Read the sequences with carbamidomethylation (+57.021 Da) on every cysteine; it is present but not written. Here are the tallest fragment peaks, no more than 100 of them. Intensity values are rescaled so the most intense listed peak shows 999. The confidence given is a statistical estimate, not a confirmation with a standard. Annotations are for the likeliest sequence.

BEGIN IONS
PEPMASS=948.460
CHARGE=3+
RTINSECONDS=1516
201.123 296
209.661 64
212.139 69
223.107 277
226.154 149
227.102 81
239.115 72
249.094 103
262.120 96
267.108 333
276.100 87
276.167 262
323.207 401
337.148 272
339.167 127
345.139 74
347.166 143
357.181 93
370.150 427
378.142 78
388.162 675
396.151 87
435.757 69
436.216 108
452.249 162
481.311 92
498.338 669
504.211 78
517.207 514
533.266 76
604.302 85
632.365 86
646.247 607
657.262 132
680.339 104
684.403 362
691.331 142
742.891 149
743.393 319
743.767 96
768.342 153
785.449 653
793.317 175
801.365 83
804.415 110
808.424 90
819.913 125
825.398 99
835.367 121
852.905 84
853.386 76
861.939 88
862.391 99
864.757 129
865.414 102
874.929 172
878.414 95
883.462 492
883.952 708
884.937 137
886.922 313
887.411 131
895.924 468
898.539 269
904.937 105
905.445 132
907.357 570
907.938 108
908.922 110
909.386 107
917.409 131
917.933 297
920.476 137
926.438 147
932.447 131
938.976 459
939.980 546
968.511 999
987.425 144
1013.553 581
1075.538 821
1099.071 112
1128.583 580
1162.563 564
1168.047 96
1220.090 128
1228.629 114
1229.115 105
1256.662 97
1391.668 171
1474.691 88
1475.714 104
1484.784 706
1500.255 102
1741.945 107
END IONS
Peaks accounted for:
- 223.107: a2
- 323.207: int PPK
- 370.150: b3-18
- 378.142: int HEE-18
- 388.162: b3
- 396.151: int HEE
- 452.249: int PPKE
- 481.311: y4-17
- 498.338: y4
- 517.207: b4
- 646.247: b5
- 680.339: int PPKEPM
- 684.403: y6
- 742.891: y13^2
- 743.393: y13^2 iso1
- 785.449: y7
- 793.317: b6
- 898.539: y8
- 907.357: b7
- 968.511: y17^2
- 1013.553: y9
- 1099.071: y19^2
- 1128.583: y10
- 1484.784: y13
Proposed sequence: SYHEEFNPPKEPMKDDITGEPLIR via the M+1 peak
How sure: strong, 90%
Elemental formula: C126H192N32O41S; Share of listed intensity explained: 44%; Source protein: Adenylate kinase 2, mitochondrial (AK2, P54819); Residues: 151-174; Measured neutral mass: 2842.358 Da (M+1 peak)

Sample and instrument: The biological material was derived from Homo sapiens. Conditions of this sample: material: lung tissue; clinical group: lung squamous cell carcinoma tumor; method: label-free LC-MS/MS, Q Exactive, basic reversed-phase fractionation; fraction: bRPLC fraction 10. Peptides were generated by digestion with trypsin. Fragmentation was done with HCD.